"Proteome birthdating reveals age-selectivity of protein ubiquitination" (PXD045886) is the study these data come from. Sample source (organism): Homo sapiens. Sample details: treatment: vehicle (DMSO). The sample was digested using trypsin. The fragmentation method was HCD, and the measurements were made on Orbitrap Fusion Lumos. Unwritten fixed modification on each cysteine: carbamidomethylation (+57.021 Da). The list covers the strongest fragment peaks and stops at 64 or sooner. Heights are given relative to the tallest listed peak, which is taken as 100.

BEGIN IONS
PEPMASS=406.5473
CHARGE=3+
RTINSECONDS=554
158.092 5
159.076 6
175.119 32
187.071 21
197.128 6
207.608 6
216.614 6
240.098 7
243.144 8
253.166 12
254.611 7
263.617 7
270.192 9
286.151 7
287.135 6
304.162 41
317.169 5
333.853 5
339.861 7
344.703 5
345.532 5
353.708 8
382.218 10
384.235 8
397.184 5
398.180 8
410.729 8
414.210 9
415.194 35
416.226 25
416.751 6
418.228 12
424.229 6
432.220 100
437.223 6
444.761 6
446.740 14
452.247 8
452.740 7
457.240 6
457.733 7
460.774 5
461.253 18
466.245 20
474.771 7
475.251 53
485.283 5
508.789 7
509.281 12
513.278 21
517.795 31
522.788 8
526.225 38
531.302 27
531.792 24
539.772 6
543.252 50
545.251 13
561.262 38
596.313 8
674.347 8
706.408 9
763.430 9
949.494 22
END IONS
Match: no reliable match